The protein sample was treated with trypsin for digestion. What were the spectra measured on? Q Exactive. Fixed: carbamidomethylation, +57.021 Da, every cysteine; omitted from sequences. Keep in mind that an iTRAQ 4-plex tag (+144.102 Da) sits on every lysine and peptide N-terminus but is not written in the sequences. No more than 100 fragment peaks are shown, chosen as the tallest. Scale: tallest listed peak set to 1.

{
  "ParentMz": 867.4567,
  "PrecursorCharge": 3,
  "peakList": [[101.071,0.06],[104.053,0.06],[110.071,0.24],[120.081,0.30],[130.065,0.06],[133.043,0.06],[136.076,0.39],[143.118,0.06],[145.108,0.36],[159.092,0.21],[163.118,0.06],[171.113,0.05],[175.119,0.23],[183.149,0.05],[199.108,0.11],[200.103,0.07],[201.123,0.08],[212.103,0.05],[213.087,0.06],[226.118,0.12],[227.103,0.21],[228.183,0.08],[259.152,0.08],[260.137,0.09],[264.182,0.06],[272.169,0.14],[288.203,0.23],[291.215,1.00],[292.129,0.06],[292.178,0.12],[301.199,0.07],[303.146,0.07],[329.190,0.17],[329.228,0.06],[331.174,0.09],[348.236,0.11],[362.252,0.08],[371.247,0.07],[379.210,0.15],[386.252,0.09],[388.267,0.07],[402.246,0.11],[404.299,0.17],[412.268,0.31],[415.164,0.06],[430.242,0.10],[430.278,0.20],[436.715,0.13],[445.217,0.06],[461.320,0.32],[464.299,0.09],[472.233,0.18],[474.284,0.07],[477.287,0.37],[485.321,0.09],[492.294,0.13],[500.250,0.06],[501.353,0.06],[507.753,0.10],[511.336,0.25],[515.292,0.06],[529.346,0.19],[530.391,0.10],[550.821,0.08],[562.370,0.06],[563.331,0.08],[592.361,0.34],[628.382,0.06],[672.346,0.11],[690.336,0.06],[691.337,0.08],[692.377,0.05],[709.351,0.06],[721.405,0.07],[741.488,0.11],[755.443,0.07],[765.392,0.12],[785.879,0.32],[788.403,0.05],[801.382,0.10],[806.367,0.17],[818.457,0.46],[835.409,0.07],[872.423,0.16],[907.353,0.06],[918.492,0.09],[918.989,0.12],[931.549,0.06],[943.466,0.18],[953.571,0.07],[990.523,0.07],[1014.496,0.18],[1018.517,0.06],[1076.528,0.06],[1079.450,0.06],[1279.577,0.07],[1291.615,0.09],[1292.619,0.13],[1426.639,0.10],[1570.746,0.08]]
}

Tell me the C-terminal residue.
Lysine (K).

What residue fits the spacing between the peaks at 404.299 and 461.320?
The spacing of 57.021 matches glycine (G), whose residue mass is 57.021.

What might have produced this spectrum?
FSIASDYRLEEDVLPEMGIK
Probability correct: 99%

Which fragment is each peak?
104.05 immonium M, 120.08 immonium F, 136.08 immonium Y, 145.11 cleaved tag, 264.18 a1, 291.22 y1, 292.18 b1, 379.21 b2, 404.30 y2, 415.16 internal PEMG, 461.32 y3, 464.30 a3, 474.28 b3-H2O, 492.29 b3, 563.33 b4, 592.36 y4, 721.41 y5, 765.39 b6, 785.88 b12^2, 818.46 y6, 835.41 b13^2, 918.49 y14^2, 918.99 y14^2 13C, 931.55 y7, 1570.75 b12

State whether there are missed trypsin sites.
missed=1; after R8.

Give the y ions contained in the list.
y1, y2, y3, y4, y5, y6, y7 and y14.

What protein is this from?
Serine (or cysteine) peptidase inhibitor, clade A, member 3K (Serpina3k, A0A0R4J0I1), residues 315 to 334.